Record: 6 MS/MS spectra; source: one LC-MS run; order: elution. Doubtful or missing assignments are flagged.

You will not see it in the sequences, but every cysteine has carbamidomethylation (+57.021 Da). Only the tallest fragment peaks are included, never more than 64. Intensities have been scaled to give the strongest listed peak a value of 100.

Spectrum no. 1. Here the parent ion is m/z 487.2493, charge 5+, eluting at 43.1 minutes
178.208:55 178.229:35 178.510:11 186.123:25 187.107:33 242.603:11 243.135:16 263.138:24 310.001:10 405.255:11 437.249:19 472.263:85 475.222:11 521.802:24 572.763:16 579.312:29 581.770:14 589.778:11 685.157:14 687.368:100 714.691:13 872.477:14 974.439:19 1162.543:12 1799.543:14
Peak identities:
186.12 internal-GK
472.26 y9^2+
521.80 y10^2+
572.76 b9-H2O^2+
579.31 y11^2+
581.77 b9^2+
687.37 y6
872.48 y8
974.44 b7
1162.54 b9
Call: KESK(+114.04)EEETSIDVAGKPNEVTK 45%; alternatively K(+114.04)ESKEEETSIDVAGKPNEVTK 45%
The peaks do not settle the modification site.

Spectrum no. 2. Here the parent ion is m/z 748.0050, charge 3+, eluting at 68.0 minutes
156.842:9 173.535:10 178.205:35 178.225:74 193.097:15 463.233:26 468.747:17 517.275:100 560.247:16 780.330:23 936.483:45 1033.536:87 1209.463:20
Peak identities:
193.10 a2
463.23 b3
468.75 y8^2+
517.28 y9^2+
560.25 internal-K(+114.04)MDA
780.33 b6
936.48 y8
1033.54 y9
1209.46 b10
Call: GYK(+114.04)MDAPDGCPPAVYEVMK 60%

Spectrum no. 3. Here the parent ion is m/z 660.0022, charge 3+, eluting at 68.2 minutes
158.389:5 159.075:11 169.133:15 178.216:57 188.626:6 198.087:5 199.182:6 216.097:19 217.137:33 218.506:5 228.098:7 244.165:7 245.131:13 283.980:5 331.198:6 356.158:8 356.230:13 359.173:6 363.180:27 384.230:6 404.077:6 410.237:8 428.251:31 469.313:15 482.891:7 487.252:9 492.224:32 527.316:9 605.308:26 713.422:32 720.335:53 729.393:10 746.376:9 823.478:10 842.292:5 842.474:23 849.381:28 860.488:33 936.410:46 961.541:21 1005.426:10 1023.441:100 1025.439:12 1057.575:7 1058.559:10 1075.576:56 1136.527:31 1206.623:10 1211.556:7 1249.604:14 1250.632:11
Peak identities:
159.08 b2
198.09 internal-SQ-H2O
216.10 internal-SQ
228.10 b3-H2O
356.16 b4-H2O
356.23 internal-IK(+114.04)
363.18 y3
469.31 internal-IK(+114.04)L
487.25 b5
492.22 y4
605.31 y5
720.34 y6
729.39 b6
746.38 y12^2+
842.47 b7
849.38 y7
936.41 y8
1005.43 y9-H2O
1023.44 y9
1136.53 y10
1249.60 y11
Call: GTSQIK(+114.04)LLSSEDIEGMR 99%
Modifications: a diglycine remnant of ubiquitin on K6
Precursor mass error: +0.5 ppm
Backbone bonds with an ion: 11 of 16
Residues whose order the peaks leave open: G1-T2, S3-I5, G15-R17

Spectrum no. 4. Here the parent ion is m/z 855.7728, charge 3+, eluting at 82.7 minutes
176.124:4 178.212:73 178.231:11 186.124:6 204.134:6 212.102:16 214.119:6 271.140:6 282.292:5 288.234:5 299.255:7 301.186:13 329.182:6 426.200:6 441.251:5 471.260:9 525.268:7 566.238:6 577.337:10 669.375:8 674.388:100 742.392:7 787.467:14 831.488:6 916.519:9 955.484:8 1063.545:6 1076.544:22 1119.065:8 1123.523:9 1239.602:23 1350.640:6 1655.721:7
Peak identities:
186.12 y2-H2O
204.13 y2
212.10 b3-H2O
214.12 internal-VN
271.14 internal-GVN
301.19 a4
329.18 b4
426.20 b5-NH3
471.26 internal-DLK(+114.04)
525.27 b6-NH3
566.24 internal-K(+114.04)YC
577.34 y5
674.39 y6
787.47 y7
916.52 y8
955.48 y15^2+
1076.54 y9
1119.07 y18^2+
1239.60 y10
Call: ATGVNVNISDLK(+114.04)YCELPPYLGK 90%
Modifications: a diglycine remnant of ubiquitin on K12
Precursor mass error: +0.8 ppm
Backbone bonds with an ion: 9 of 21
Residues whose order the peaks leave open: A1-V4, N5-N7, I8-K12, P18-L20, G21-K22

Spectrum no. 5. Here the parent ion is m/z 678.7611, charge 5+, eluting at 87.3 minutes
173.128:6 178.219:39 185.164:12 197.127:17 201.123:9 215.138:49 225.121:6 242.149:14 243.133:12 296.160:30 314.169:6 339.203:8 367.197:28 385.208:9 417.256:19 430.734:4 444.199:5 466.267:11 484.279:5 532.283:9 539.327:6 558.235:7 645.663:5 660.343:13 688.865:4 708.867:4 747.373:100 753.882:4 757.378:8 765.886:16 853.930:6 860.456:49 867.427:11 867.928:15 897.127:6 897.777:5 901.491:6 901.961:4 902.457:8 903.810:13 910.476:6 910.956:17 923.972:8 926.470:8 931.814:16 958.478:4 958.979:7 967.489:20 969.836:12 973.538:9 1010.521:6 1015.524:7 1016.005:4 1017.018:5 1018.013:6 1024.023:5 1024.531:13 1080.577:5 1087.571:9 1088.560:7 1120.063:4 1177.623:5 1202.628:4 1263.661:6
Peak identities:
173.13 internal-IS-CO
201.12 internal-IS
215.14 a2
225.12 b2-H2O
242.15 internal-AAV
243.13 b2
296.16 b3-H2O
314.17 b3
367.20 b4-H2O
385.21 b4
417.26 y2
430.73 y6^2+
466.27 b5-H2O
484.28 b5
532.28 y3
558.24 internal-PTMNN
660.34 y4
747.37 y5
757.38 y12-NH3^2+
765.89 y12^2+
860.46 y6
910.48 b9
931.81 y23^3+
973.54 y7
1087.57 y8
Call: EIAAVISPELEHLDKTLPTMNNLISQDK(+114.04)R 99%
Modifications: a diglycine remnant of ubiquitin on K28
Precursor mass error: +0.9 ppm
Backbone bonds with an ion: 14 of 28
Residues whose order the peaks leave open: E1-I2, S7-E9, L10-L17, P18-N21, K28-R29

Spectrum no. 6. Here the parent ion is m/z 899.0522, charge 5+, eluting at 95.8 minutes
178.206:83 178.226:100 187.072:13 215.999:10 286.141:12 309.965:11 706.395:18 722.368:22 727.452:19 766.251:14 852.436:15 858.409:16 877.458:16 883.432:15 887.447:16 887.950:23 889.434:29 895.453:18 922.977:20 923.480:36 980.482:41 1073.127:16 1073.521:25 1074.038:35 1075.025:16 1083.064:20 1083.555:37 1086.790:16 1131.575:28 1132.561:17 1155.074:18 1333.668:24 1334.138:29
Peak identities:
286.14 internal-VDA
706.40 b6
852.44 b7-NH3
877.46 y7-H2O
887.45 y15^2+
887.95 y15^2+ isotope
895.45 y7
922.98 y16^2+
923.48 b8-NH3
980.48 y17^2+
1073.52 y19^2+
1083.06 b18-H2O^2+
1083.56 b18-NH3^2+
1131.58 y9
1155.07 y20^2+
Call: LHNEIVYAVEK(+114.04)LSKENNSYSVDAAEVTELHVISYEVER 30%; alternatively LHNEIVYAVEKLSK(+114.04)ENNSYSVDAAEVTELHVISYEVER 30%
The peaks do not settle the modification site.

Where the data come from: The sample originates from Homo sapiens. The proteins had been digested by trypsin. Spectra were acquired by HCD fragmentation; the instrument was Orbitrap Fusion Lumos.